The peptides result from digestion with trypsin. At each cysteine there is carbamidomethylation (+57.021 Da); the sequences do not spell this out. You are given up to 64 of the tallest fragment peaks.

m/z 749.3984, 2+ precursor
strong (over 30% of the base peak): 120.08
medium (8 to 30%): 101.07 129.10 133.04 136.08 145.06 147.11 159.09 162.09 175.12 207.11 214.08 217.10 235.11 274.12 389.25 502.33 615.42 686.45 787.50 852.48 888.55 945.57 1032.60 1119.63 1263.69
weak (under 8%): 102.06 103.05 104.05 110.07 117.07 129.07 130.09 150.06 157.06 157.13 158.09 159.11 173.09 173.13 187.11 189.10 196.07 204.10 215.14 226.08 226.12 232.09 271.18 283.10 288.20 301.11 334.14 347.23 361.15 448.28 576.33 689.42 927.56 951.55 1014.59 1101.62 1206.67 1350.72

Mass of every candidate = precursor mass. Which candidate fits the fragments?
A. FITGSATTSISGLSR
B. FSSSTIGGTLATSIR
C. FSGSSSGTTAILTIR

C: FSGSSSGTTAILTIR. Matched b and y ion counts: 2 for A, 5 for B and 15 for C.

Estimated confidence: almost certain, 99%
Assignments: internal SG-CO 117.07, imm(F) 120.08, internal SG 145.06, y1-NH3 158.09, internal TA 173.09, y1 175.12, a2 207.11, internal SGS-H2O 214.08, internal LT 215.14, b2-H2O 217.10, internal SGS 232.09, b2 235.11, y2-NH3 271.18, b3-H2O 274.12, y2 288.20, b4-H2O 361.15, y3 389.25, y4 502.33, y5 615.42, y6 686.45, y7 787.50, y8 888.55, y9-H2O 927.56, y9 945.57, y10-H2O 1014.59, y10 1032.60, y11-H2O 1101.62, y11 1119.63, y12 1206.67, y13 1263.69, y14 1350.72